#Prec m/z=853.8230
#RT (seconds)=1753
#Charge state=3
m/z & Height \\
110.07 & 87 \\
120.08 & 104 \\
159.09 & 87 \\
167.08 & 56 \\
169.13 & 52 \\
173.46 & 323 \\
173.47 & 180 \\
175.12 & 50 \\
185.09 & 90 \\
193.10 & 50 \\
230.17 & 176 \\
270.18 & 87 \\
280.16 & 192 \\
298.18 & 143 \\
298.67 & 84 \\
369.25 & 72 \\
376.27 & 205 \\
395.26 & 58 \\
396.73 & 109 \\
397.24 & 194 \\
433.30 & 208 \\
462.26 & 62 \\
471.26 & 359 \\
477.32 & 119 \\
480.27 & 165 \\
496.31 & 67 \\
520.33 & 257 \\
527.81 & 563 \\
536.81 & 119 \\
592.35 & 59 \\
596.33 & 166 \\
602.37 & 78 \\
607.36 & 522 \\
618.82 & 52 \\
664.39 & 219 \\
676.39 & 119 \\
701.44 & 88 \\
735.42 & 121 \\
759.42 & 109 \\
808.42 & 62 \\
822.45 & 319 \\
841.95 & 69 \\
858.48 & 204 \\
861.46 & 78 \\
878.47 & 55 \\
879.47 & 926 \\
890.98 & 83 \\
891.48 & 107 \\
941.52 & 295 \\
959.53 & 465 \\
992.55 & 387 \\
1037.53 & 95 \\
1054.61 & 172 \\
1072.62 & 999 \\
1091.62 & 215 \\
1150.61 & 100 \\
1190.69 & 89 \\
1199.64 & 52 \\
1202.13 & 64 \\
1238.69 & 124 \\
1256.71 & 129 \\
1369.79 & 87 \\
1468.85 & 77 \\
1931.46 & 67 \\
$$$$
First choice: [TMT6plex]-VGQGSTVTLPSIVVIGSQSSGK[TMT6plex] (very likely, 90%)
PTMs: a TMT 6/10/11-plex tag on the N-terminus and a TMT 6/10/11-plex tag on K22 | Molecular formula: C106[13C]8H197N27[15N]2O36 | Calculated mass: 2558.4685 Da | Precursor mass error: -8.3 ppm | Bonds covered: 15 of 21 | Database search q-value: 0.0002 | Protein's organism: Chaetomium thermophilum
Assignments:
- 1072.62: b9
- 879.47: y7
- 607.36: y4
- 959.53: b8
- 992.55: y8
- 822.45: y6
- 941.52: b8-18
- 520.33: y3
- 1091.62: y9
- 433.30: y2
- 376.27: y1
- 858.48: b7
- 397.24: int PSIV
- 280.16: int LPS-18
- 230.17: whole tag
- 1054.61: b9-18
- 298.18: int LPS
- 1256.71: b11
- 1238.69: b11-18
- 735.42: y5
- 759.42: b6
- 185.09: int PS
- 1190.69: y10
- 270.18: int VIG
- 1369.79: b12
- 861.46: y7-18
- 1468.85: b13
- 369.25: int VVIG
- 496.31: b3-18
- 167.08: int PS-18

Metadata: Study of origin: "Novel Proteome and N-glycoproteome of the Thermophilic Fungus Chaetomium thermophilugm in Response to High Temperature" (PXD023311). Sample origin: Thermochaetoides thermophila. Sample conditions: strain: CGMCC 3.17990; material: mycelium; medium: CCM medium; time: 3 days growth; temperature: 30, 50 and 55 °C mixed in one TMT set; fraction: 10. The enzyme used for digestion was trypsin. Fragmentation by HCD; spectra measured on Q Exactive Plus.